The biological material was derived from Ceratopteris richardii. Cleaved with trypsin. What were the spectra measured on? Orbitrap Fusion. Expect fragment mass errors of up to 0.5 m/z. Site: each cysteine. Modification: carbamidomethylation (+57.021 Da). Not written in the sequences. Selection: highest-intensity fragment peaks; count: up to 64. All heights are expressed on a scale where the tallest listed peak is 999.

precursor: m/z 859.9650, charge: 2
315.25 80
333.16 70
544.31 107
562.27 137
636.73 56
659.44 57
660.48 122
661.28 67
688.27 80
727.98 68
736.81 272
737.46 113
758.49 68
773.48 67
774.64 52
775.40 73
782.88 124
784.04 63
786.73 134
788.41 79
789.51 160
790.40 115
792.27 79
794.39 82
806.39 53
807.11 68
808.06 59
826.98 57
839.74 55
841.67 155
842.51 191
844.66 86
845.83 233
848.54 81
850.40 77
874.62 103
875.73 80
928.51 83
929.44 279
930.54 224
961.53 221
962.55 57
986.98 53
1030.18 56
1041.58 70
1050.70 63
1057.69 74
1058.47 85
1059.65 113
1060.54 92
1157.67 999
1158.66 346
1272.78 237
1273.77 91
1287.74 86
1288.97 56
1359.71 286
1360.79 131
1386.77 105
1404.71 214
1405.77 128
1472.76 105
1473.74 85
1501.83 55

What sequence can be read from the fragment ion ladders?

Taking the precursor at m/z 859.9650 with its charge of 2+, we get a neutral mass of 1717.915 Da.

y series, C-terminal end first, starting from the mass of water plus a proton (19.018):
y? 333.16: +314.14 = a gap that may be K/Q + W (this step gives no order)
y? 660.48: +327.32 = a gap, left open
y? 773.48: +113.00 = L/I
y? 874.62: +101.14 = T
y? 961.53: +86.91 = S
y? 1157.67: +196.14 = a gap that may be P + V (this step gives no order)
y? 1272.78: +115.11 = D
y? 1359.71: +86.93 = S
y? 1472.76: +113.05 = L/I
Mass difference, last y ion to MH+: 246.16 = a gap that may be D + M, or F + V, or M(+15.99) + V (this step gives no order)

Start at 1.007 (a proton) and follow the b series from the N-terminus:
b? 562.27: +561.26 = a gap, left open
b? 659.44: +97.17 = P
b? 758.49: +99.05 = V
b? 1059.65: +301.16 = a gap that may be D + W (this step gives no order)
b? 1287.74: +228.09 = a gap that may be D + L/I, or E + V, or M + P, or N + N (this step gives no order)
b? 1386.77: +99.03 = V
b? 1501.83: +115.06 = D
MH+ minus water minus the last b ion: 199.08 = a gap that may be A + K/Q (this step gives no order)

What the steps support is <gap 246.16>LSDPVSTL<gap 228.09>VD<gap 199.08>; they leave the rest open. Leu and Ile weigh the same, so both are written L.

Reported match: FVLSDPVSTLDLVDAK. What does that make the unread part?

Gap 246.16 -> FV (246.137)
Gap 228.09 -> DL (228.111)
Gap 199.08 -> AK (199.132)
The whole peptide comes to 1717.914 Da, against 1717.915 measured.

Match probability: 99%
Fragment annotation: 315.25 -> y3-H2O, 333.16 -> y3, 544.31 -> b5-H2O, 562.27 -> b5, 659.44 -> b6, 660.48 -> y6, 727.98 -> y14-H2O++, 758.49 -> b7, 773.48 -> y7, 786.73 -> y15++, 874.62 -> y8, 928.51 -> b9-H2O, 961.53 -> y9, 962.55 -> y9 13C, 1041.58 -> b10-H2O, 1059.65 -> b10, 1157.67 -> y11, 1158.66 -> y11 13C, 1272.78 -> y12, 1273.77 -> y12 13C, 1287.74 -> b12, 1359.71 -> y13, 1360.79 -> y13 13C, 1386.77 -> b13, 1472.76 -> y14, 1473.74 -> y14 13C, 1501.83 -> b14